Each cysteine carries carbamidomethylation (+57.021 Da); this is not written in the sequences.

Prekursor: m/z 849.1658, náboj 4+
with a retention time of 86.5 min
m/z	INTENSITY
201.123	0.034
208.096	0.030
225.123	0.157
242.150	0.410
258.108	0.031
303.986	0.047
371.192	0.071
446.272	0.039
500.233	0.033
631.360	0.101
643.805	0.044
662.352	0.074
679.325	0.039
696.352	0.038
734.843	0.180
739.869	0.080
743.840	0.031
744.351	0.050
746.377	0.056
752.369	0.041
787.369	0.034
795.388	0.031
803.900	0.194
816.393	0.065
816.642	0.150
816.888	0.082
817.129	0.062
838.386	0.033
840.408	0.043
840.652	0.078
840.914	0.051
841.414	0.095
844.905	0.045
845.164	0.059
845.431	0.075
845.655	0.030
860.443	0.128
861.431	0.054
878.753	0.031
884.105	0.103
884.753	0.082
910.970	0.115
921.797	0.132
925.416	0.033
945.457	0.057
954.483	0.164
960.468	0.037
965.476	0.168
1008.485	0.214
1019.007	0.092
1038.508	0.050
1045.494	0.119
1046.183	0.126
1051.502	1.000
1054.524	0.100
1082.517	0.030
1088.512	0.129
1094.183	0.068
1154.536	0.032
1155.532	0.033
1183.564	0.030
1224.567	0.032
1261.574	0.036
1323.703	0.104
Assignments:
| m/z | ion |
|---|---|
| 446.272 | y4+ |
| 631.360 | y6+ |
| 746.377 | y7+ |
| 960.468 | y9+ |
| 696.352 | y12++ |
| 739.869 | y13++ |
| 803.900 | y14++ |
| 860.443 | y15++ |
| 910.970 | y16++ |
| 954.483 | y17++ |
| 1019.007 | y18++ |
| 1054.524 | y19++ |
| 1183.564 | y21++ |
| 841.414 | y22+++ |
| 884.105 | y23+++ |
| 921.797 | y24+++ |
| 965.476 | y25+++ |
| 1008.485 | y26+++ |
| 1051.502 | y27+++ |
| 1094.183 | y28+++ |
| 242.150 | b2+ |
| 371.192 | b3+ |
| 500.233 | b4+ |
| 744.351 | b6+ |
| 643.805 | b10++ |
| 679.325 | b11++ |
| 743.840 | b12++ |
| 787.369 | b13++ |
| 795.388 | y14-NH3++ |
| 225.123 | b2-NH3+ |
| 734.843 | b12-H2O++ |
| 844.905 | p-NH3++++ |
| 201.123 | SL internal |
| 258.108 | QE internal |
| 845.164 | p-NH3++++ 13C |
Candidate peptides:
  LQEEMLQREEAESTLQSFRQDVDNASLAR: 0.99
Calculated mass: 3392.6267 Da; Bonds covered: 20 of 28; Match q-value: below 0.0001; Protein: Vimentin (VIM, P48616); Location: 189-217

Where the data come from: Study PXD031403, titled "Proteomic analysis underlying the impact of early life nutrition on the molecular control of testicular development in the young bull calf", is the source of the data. Origin (species): Bos taurus. Recorded for this sample: material: testes parenchyma. The proteins underwent trypsin digestion. Acquisition: HCD on Q Exactive.